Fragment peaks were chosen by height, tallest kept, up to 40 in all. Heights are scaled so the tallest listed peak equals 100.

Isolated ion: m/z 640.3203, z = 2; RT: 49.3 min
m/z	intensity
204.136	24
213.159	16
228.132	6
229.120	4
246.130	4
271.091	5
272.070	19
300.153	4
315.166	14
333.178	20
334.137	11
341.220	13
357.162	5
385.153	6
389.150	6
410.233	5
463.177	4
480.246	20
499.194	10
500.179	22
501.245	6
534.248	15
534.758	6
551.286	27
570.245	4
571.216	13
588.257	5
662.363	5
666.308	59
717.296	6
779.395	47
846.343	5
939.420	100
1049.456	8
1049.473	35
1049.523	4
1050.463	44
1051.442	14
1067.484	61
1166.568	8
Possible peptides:
1) LVQC(+57.02)IDAFEGK (99%)
Mods: carbamidomethylation on C4; Molecular formula: C56H90N14O18S; Theoretical neutral mass: 1278.6278 Da; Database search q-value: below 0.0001; Observed mass: 1278.626 Da
Labelled peaks: 204.136 y2 | 213.159 b2 | 229.120 int ID | 315.166 y3-18 | 333.178 y3 | 341.220 b3 | 389.150 int C(+57.02)ID | 480.246 y4 | 501.245 b4 | 534.248 y9(2+) | 551.286 y5 | 666.308 y6 | 779.395 y7 | 939.420 y8 | 1049.473 y9-18 | 1050.463 y9-17 | 1067.484 y9 | 1166.568 y10

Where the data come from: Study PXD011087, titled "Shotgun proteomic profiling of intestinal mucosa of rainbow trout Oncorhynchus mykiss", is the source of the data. Organism of origin: Oncorhynchus mykiss. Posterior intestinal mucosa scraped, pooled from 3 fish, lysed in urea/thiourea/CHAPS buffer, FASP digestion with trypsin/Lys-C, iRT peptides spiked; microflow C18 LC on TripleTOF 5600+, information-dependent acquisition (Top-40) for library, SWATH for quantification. Conditions of this sample: material: posterior intestinal mucosa; treatment: mock exposure (sterile tryptic soya broth); time: 3 days post exposure; extract: FASP tryptic digest. Peptides were generated by digestion with trypsin. Instrument: TripleTOF 5600.